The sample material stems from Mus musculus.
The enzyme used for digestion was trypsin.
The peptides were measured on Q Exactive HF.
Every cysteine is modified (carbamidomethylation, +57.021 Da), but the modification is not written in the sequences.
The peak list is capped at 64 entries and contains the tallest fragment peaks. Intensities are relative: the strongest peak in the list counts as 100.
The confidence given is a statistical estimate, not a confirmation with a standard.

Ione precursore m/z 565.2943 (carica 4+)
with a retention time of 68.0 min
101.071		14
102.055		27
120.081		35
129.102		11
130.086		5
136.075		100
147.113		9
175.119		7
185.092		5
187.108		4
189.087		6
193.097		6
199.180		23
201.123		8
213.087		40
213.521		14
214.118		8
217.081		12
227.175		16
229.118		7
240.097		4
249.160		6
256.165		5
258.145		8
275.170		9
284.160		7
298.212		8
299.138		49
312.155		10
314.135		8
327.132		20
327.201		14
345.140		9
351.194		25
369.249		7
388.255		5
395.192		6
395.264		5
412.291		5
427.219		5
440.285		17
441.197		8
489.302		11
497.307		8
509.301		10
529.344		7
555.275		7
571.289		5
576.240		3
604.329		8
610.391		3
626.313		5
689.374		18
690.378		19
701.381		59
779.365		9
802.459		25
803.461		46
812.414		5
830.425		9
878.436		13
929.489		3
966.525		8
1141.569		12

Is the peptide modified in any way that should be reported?
No, nothing to report.

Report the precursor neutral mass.
Using (m/z − 1.00728) × 4, the mass is 2257.148 Da.

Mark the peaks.
147.11	y_1 +K
275.17	y_2 +Q
388.26	y_3 +L
489.30	y_4 +T
604.33	y_5 +D
701.38	y_6 +P
351.19	y_6^2
830.43	y_7 +E
929.49	y_8 +V
1141.57	y_10 +PD
571.29	y_10^2
227.18	b_2 +LL
298.21	b_3 +A
369.25	b_4 +A
440.29	b_5 +A
610.39	b_7 +LG
129.10	y_1-H2O
130.09	y_1-NH3
258.15	y_2-NH3
812.41	y_7-H2O
626.31	y_11-H2O^2
199.18	a_2
412.29	a_5
214.12	int AAA
256.17	int LAA
312.16	int PDV
314.14	int PDT
327.20	int LAAA
345.14	int SEQ
427.22	int PDTL
441.20	int PDVE
555.28	int PDTLQ
101.07	Imm-Q
102.06	Imm-E
136.08	Imm-Y

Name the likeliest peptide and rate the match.
LLAAALGYSEQPDVEPDTLQK
Conf.: 99%
Could also be: none in contention